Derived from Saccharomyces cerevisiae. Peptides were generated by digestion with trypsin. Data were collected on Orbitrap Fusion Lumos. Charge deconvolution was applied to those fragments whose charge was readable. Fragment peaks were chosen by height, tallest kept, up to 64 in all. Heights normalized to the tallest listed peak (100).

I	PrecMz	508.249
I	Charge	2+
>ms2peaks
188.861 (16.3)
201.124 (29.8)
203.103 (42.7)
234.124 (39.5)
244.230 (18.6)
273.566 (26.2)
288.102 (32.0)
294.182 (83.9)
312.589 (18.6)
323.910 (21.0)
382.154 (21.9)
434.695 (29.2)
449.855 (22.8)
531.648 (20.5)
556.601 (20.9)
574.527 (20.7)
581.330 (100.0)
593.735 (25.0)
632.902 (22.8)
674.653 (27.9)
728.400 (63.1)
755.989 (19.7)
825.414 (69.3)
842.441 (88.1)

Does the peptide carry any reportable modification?
Yes, record acetylation on the N-terminus.

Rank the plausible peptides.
{"[Acetyl]-MNFSSIFK": "99%"}

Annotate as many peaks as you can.
294.182: y2, 581.330: y5, 728.400: y6, 842.441: y7, 288.102: b2, 825.414: y7-NH3, 201.124: int(SI)

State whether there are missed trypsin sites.
No site was missed.

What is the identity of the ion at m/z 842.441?
mz=842.441; ion=y7; description=the last 7 residues (NFSSIFK), charge 1+

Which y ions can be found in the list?
y2, y5, y6 and y7.

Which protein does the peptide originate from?
Cytoplasmic export protein 1 (CEX1, Q12453), residues 1 to 8.